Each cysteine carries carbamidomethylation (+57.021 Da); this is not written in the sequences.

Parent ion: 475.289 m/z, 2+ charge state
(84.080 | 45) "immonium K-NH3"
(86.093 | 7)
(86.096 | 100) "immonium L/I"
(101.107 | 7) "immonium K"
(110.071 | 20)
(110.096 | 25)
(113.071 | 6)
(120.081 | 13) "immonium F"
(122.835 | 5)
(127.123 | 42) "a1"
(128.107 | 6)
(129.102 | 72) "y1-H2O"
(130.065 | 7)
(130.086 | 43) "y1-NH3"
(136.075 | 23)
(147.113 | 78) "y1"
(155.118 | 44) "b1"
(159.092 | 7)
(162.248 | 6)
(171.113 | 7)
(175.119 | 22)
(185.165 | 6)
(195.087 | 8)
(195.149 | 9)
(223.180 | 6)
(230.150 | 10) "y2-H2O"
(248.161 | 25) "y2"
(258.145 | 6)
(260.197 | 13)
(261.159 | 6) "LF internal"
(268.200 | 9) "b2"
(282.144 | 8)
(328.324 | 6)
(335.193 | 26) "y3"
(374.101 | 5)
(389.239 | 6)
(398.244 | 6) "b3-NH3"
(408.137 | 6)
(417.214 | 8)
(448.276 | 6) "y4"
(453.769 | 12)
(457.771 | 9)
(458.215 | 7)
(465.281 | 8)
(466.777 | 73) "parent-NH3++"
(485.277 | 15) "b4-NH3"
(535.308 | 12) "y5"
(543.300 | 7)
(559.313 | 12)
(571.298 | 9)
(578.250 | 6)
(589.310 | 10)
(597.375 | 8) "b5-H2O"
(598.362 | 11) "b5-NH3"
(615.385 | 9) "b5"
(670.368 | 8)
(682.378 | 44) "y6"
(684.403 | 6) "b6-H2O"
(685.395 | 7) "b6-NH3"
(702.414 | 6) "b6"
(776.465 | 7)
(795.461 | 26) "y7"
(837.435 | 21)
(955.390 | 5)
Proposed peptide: [Delta:H(2)C(2)]-KLFSLSTK
Conf.: 0.90
PTMs: an acetaldehyde adduct on the N-terminus
Bonds covered: 7 of 7
Observed mass: 948.563 Da
Order taken from the database: none

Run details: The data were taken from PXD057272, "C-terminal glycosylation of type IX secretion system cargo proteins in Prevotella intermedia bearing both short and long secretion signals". Organism of origin: Prevotella intermedia ATCC 25611 = DSM 20706. Experimental condition: strain: ATCC 25611; medium: brain-heart infusion and tryptic soy broth with hemin, vitamin K and cysteine; time: 24 h growth. Proteolysis was carried out with trypsin. The instrument used was Orbitrap Fusion Lumos.